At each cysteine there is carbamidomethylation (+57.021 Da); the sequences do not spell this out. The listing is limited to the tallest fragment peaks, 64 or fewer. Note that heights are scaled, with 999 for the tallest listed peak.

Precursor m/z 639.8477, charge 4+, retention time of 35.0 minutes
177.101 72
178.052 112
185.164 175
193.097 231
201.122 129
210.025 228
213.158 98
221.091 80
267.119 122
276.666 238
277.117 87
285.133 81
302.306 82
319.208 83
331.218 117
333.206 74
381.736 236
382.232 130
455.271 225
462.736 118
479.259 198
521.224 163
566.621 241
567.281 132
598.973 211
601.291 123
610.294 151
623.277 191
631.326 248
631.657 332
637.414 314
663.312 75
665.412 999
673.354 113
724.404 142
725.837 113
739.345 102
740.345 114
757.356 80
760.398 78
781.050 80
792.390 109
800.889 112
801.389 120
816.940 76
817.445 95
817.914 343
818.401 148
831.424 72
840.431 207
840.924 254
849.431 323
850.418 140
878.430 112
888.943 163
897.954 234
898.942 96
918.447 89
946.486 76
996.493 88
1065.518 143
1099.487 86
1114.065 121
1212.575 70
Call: ARNLPLPPPPPPRGGDLMAYDRR
Posterior probability: 90%
PTMs: none
Molecular formula: C113H182N36O30S
Share of listed intensity explained: 51%
Cleavages seen: 8 of 22
Protein match: Heterogeneous nuclear ribonucleoprotein K (HNRNPK, P61978)
Protein positions: 304-326
Protein's organism: Homo sapiens
Peak annotations:
| m/z | ion |
|---|---|
| 331.218 | y2 +RR |
| 462.736 | y7++ |
| 800.889 | y14++ |
| 849.431 | y15++ +P |
| 566.621 | y15+++ |
| 897.954 | y16++ +P |
| 598.973 | y16+++ |
| 946.486 | y17++ +P |
| 631.326 | y17+++ |
| 455.271 | b4 |
| 276.666 | b5++ +P |
| 665.412 | b6 +L |
| 333.206 | b6++ |
| 381.736 | b7++ +P |
| 816.940 | b16++ |
| 663.312 | y5-NH3 |
| 792.390 | y14-NH3++ |
| 840.431 | y15-H2O++ |
| 840.924 | y15-NH3++ |
| 888.943 | y16-H2O++ |
| 637.414 | a6 |
| 631.657 | y17+++ M+1 |
| 801.389 | y14++ M+1 |
| 817.445 | b16++ M+1 |

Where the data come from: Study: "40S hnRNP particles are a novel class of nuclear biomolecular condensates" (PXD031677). Origin (species): Homo sapiens. For digestion, trypsin was used.